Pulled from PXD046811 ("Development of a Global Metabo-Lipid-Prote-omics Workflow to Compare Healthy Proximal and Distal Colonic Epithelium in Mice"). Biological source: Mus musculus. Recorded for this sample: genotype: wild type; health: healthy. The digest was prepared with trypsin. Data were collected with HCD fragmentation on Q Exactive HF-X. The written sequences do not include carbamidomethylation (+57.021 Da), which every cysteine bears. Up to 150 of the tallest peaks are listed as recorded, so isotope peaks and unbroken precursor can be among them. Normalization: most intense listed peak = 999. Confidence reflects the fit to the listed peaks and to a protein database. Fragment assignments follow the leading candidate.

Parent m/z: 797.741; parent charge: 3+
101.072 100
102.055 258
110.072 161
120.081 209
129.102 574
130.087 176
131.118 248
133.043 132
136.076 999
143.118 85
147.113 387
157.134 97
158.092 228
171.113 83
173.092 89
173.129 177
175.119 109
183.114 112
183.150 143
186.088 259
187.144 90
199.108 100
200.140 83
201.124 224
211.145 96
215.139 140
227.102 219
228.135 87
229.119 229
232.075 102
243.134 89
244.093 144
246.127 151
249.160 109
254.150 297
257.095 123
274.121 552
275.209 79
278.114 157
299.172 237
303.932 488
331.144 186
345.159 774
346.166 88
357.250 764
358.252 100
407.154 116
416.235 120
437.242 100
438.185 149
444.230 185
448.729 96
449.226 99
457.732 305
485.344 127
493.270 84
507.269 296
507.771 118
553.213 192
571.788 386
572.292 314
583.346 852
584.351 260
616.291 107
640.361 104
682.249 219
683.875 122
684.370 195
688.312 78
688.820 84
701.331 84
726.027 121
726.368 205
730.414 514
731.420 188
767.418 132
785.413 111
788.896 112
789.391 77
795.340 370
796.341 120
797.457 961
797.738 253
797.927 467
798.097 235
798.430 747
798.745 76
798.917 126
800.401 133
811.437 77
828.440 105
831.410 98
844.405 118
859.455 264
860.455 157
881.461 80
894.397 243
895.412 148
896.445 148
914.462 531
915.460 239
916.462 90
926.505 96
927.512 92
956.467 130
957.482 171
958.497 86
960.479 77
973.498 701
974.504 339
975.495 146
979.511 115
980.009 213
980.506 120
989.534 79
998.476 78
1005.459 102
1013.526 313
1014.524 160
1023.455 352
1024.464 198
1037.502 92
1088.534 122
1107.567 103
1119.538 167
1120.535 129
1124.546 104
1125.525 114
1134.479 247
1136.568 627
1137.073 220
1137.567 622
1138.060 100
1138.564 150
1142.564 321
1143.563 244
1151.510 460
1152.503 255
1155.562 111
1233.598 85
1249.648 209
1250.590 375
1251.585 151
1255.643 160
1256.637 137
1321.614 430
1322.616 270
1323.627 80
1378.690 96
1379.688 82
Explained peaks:
m/z 136.076: immonium Y
m/z 583.346: y(5)
m/z 357.250: y(3)
m/z 973.498: y(8)
m/z 1136.568: y(9)
m/z 1137.567: y(9) 13C
m/z 129.102: y(1)-H2O
m/z 914.462: b(8)
m/z 730.414: y(6)
m/z 147.113: y(1)
m/z 571.788: b(10)++
m/z 974.504: y(8) 13C
m/z 1142.564: b(10)
m/z 572.292: b(10)++ 13C
m/z 1013.526: b(9)
m/z 457.732: b(8)++
m/z 507.269: b(9)++
m/z 859.455: y(7)
m/z 584.351: y(5) 13C
m/z 186.088: b(2)
m/z 102.055: immonium E
m/z 797.738: parent+++
m/z 1143.563: b(10) 13C
m/z 915.460: b(8) 13C
m/z 299.172: b(3)
m/z 229.119: internal-EV
m/z 158.092: a(2)
m/z 201.124: internal-EV-CO
m/z 227.102: internal-PE
m/z 1249.648: y(10)
m/z 120.081: immonium F
m/z 684.370: b(6)
m/z 731.420: y(6) 13C
m/z 130.087: y(1)-NH3
m/z 1119.538: y(9)-NH3
m/z 1255.643: b(11)
m/z 1014.524: b(9) 13C
m/z 278.114: internal-YN
m/z 860.455: y(7) 13C
m/z 1138.564: y(9) 13C2
m/z 896.445: b(8)-H2O
m/z 244.093: internal-NE
m/z 183.150: internal-PI-CO
m/z 215.139: internal-EL-CO
m/z 1256.637: b(11) 13C
m/z 767.418: b(7)-H2O
m/z 956.467: y(8)-NH3
m/z 1120.535: y(9)-NH3 13C
m/z 507.771: b(9)++ 13C
m/z 407.154: internal-YNE
m/z 785.413: b(7)
m/z 1124.546: b(10)-H2O
m/z 199.108: internal-PE-CO
m/z 358.252: y(3) 13C
m/z 437.242: internal-PEPI
m/z 101.072: immonium Q
m/z 449.226: b(8)-NH3++
m/z 831.410: b(14)++
m/z 211.145: internal-PI
m/z 1378.690: y(11)
m/z 448.729: b(8)-H2O++
m/z 916.462: b(8) 13C2
m/z 243.134: internal-EL
m/z 1379.688: y(11) 13C
Match: NALKQETEVELYNEFPEPIK
ID confidence: 0.99
Modified residues: none
Bonds covered: 14 of 19
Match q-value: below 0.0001
Neutral mass: 2390.201 Da